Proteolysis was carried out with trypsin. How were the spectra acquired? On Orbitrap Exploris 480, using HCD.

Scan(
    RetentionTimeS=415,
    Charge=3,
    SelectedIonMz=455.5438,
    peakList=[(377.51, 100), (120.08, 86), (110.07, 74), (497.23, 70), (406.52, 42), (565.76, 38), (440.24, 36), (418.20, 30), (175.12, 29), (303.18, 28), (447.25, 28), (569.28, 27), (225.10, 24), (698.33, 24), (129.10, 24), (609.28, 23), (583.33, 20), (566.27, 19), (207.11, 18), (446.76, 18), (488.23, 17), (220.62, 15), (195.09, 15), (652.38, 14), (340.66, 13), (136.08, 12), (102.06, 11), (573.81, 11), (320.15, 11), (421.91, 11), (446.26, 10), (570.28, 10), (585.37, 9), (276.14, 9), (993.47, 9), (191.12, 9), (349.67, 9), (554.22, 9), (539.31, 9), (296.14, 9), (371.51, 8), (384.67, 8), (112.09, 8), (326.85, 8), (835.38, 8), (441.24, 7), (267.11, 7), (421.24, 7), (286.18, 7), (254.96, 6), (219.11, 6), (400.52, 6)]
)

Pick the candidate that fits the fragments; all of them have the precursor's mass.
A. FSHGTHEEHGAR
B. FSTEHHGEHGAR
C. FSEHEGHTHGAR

A fits best. Counting the matched b and y ions gives 13 for A, 7 for B and 6 for C.

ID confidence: 99%
Matched peaks: 175.12 y1; 303.18 y3; 440.24 y4; 220.62 y4 2+; 569.28 y5; 698.33 y6; 349.67 y6 2+; 835.38 y7; 418.20 y7 2+; 993.47 y9; 497.23 y9 2+; 565.76 y10 2+; 377.51 y10 3+; 609.28 y11 2+; 406.52 y11 3+; 276.14 y5-H2O 2+; 340.66 y6-H2O 2+; 488.23 y9-H2O 2+; 207.11 a2; 195.09 int HG; 225.10 int SH; 267.11 int HE; 296.14 int HGT; 102.06 imm(E); 110.07 imm(H); 112.09 imm(R-NH3); 120.08 imm(F)